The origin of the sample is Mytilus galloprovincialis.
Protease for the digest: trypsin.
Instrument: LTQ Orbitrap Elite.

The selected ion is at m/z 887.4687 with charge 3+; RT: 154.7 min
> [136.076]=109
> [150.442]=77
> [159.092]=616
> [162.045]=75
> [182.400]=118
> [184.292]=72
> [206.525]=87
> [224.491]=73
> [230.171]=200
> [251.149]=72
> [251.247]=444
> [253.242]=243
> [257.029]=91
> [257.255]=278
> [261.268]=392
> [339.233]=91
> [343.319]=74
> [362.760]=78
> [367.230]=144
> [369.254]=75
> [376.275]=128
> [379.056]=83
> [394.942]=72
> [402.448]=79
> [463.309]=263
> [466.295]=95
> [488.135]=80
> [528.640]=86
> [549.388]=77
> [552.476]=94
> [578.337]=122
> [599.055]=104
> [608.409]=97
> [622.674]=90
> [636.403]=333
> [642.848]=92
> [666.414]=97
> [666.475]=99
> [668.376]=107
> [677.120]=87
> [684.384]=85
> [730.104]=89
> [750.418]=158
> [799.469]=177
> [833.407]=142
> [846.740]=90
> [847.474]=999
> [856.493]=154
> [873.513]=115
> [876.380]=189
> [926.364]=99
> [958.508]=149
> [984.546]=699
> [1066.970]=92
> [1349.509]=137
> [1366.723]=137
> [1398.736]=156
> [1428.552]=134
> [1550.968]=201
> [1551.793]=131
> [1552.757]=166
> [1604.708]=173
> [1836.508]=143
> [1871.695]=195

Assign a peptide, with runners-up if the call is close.
(tmt)-HVGIYGQWIDTWQPTADSK(tmt), 0.99

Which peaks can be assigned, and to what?
376.28 = y1, 463.31 = y2, 578.34 = y3, 750.42 = y5, 847.47 = y6, 367.23 = b1, 466.30 = b2, 636.40 = b4, 799.47 = b5, 856.49 = b6, 984.55 = b7, 1398.74 = b10, 958.51 = y7-NH3, 339.23 = a1, 608.41 = a4, 136.08 = immonium Y, 159.09 = immonium W, 230.17 = cleaved tag

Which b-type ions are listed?
b1, b2, b4, b5, b6, b7 and b10.

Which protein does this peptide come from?
Uncharacterized protein (MGAL_10B000819, A0A8B6GDQ0), residues 201 to 219 (not unique: other genes encoding it, 1).